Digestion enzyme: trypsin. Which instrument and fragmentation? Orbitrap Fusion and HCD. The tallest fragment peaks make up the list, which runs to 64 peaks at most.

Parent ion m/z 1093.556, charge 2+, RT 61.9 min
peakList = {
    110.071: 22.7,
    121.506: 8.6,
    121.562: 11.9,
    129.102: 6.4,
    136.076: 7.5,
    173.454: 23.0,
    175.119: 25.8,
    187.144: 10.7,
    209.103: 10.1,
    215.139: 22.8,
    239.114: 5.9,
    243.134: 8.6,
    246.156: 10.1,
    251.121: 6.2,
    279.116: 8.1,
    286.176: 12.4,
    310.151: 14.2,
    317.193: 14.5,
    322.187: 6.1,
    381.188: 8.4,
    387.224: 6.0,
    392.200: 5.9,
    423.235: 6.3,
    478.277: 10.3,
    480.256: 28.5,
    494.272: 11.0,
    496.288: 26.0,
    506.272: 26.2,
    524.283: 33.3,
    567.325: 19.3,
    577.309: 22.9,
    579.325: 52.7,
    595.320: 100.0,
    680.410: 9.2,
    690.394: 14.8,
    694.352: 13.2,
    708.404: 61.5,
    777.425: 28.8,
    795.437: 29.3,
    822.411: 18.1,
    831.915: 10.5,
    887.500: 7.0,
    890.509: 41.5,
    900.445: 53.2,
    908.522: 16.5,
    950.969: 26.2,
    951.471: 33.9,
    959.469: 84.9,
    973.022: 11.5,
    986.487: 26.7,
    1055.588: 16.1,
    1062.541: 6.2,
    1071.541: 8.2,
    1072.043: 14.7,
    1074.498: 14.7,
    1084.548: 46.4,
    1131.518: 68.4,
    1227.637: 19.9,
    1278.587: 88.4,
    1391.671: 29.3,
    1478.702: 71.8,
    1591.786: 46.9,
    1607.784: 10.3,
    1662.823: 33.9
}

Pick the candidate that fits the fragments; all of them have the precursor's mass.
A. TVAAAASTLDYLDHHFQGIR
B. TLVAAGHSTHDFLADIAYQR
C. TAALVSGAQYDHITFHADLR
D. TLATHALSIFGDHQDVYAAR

D; TLATHALSIFGDHQDVYAAR.

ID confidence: firm, 99%
What each peak is:
* 595.32 = b6
* 1278.59 = y11
* 959.47 = y8
* 1478.70 = y13
* 1131.52 = y10
* 708.40 = b7
* 900.45 = y16^2+
* 579.33 = y5
* 1591.79 = y14
* 1084.55 = prec-H2O^2+
* 890.51 = b9-H2O
* 951.47 = y17^2+ iso1
* 1662.82 = y15
* 524.28 = b5
* 1391.67 = y12
* 795.44 = b8
* 777.43 = b8-H2O
* 480.26 = y4
* 986.49 = y18^2+
* 950.97 = y17^2+
* 506.27 = b5-H2O
* 496.29 = a5
* 175.12 = y1
* 577.31 = b6-H2O
* 215.14 = b2
* 110.07 = imm. H
* 1227.64 = b12
* 567.33 = a6
* 822.41 = y7
* 908.52 = b9
* 1055.59 = b10
* 690.39 = b7-H2O
* 1074.50 = y9
* 317.19 = y3
* 310.15 = internal ATH
* 694.35 = y6
* 286.18 = b3
* 187.14 = a2
* 831.92 = y15^2+
* 1607.78 = b15
* 246.16 = y2
* 209.10 = internal HA
* 680.41 = a7
* 381.19 = internal ATHA
* 136.08 = imm. Y
* 423.24 = internal LATH
* 322.19 = internal HAL
* 387.22 = b4
* 239.11 = internal TH